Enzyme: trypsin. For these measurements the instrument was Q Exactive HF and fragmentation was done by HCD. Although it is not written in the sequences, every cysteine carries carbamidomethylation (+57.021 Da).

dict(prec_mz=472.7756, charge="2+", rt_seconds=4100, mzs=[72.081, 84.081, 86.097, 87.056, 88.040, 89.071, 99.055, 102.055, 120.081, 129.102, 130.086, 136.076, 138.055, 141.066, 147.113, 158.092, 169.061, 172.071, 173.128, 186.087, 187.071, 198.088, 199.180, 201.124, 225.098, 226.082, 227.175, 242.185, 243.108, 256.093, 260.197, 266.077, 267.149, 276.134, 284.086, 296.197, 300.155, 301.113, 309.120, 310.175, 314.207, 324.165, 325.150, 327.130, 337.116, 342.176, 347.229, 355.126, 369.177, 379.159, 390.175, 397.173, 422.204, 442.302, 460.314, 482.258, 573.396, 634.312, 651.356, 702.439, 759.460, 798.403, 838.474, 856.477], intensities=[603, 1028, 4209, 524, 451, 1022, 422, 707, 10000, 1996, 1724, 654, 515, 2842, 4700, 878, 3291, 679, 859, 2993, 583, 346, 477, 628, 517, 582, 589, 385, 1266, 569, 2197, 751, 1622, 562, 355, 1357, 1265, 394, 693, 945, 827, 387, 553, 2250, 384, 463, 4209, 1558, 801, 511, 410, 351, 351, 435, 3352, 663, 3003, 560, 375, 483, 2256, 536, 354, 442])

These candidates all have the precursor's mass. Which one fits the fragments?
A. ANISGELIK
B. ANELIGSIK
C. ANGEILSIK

Candidate C: ANGEILSIK. b and y ion matches: 4 for A, 5 for B and 9 for C.

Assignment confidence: high, 99%
Interpreted peaks: y1 +K at 147.113, y2 +I at 260.197, y3 +S at 347.229, y4 +L at 460.314, y5 +I at 573.396, y6 +E at 702.439, y7 +G at 759.460, b2 +AN at 186.087, b3 +G at 243.108, y1-H2O at 129.102, y1-NH3 at 130.086, y2-H2O at 242.185, y4-H2O at 442.302, y8-NH3 at 856.477, b2-NH3 at 169.061, b3-H2O at 225.098, b3-NH3 at 226.082, b4-NH3 at 355.126, a2 at 158.092, internal NG at 172.071, internal LS-CO at 173.128, internal GE at 187.071, internal IL-CO at 199.180, internal LS at 201.124, internal IL at 227.175, internal ILS-H2O at 296.197, internal GEI at 300.155, internal NGE at 301.113, internal ILS at 314.207, imm(K-NH3) at 84.081, imm(L/I) at 86.097, imm(N) at 87.056, imm(E) at 102.055